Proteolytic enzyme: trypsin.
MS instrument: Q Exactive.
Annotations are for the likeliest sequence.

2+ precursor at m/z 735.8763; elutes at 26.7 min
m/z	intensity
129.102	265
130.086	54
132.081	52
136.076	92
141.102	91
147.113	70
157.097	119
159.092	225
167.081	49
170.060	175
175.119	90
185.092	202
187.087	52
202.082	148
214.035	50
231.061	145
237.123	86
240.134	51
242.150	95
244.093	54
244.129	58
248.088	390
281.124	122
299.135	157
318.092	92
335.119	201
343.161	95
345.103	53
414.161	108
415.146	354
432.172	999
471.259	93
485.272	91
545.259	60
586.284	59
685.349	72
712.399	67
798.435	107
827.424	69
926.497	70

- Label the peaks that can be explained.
  y2 at 248.09, y3 at 335.12, y4 at 432.17, y5 at 545.26, b2 at 242.15, b4 at 485.27, b7 at 712.40, b8 at 827.42, b9 at 926.50, y2-17 at 231.06, y3-17 at 318.09, y4-18 at 414.16, y4-17 at 415.15, internal-GV-28 at 129.10, internal-GV at 157.10, internal-PS-18 at 167.08, internal-PS at 185.09, internal-SN at 202.08, internal-DAG at 244.09, internal-KD at 244.13, internal-PSN-18 at 281.12, internal-PSN at 299.14, internal-DAGV at 343.16

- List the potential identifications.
  IQKDAGVDVIPSND
Confidence: almost certain

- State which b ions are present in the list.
  b2, b4, b7, b8 and b9.

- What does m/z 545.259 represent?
  At m/z 545.259 the ion is y5, which denotes the last 5 residues (IPSND), charge 1+.

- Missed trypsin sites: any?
  No cut occurred after K3, so the count is 1.

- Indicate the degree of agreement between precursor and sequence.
  Expected m/z 735.8754; deviation +1.3 ppm.